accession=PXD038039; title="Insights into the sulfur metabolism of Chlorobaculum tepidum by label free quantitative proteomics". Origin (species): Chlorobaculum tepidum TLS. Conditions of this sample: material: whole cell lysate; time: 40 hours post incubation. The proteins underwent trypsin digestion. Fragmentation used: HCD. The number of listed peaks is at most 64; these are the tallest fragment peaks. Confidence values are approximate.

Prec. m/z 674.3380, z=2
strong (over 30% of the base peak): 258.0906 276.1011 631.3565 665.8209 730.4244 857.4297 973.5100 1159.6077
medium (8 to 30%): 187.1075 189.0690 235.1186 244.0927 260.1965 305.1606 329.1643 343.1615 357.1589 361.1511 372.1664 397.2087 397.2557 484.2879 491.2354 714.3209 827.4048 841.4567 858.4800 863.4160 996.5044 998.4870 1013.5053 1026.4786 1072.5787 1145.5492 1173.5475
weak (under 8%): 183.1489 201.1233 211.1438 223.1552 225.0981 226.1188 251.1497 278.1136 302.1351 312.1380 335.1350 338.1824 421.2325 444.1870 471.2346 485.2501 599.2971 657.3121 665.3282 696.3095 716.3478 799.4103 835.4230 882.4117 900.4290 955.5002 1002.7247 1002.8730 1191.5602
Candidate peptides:
  GMSVDQVFSHIK | firm, 99%
Share of listed intensity explained: 65%; Cleavages seen: 9 of 11; Protein: Peroxiredoxin (CT1747, Q8KBN8); Neutral mass: 1346.661 Da; Order not fixed by the main ion series: G1-M2, I11-K12
Ion assignments: 260.1965 = y2, 397.2557 = y3, 484.2879 = y4, 631.3565 = y5, 730.4244 = y6, 858.4800 = y7, 973.5100 = y8, 1072.5787 = y9, 1159.6077 = y10, 189.0690 = b2, 276.1011 = b3, 841.4567 = y7-NH3, 421.2325 = y7-NH3^2, 955.5002 = y8-H2O, 258.0906 = b3-H2O, 357.1589 = b4-H2O, 665.3282 = prec-H2O^2, 665.8209 = prec-NH3^2, 187.1075 = int. SV, 223.1552 = int. HI-CO, 225.0981 = int. SH, 244.0927 = int. DQ, 251.1497 = int. HI, 302.1351 = int. SVD, 338.1824 = int. SHI, 343.1615 = int. VDQ, 372.1664 = int. FSH, 471.2346 = int. VFSH, 485.2501 = int. FSHI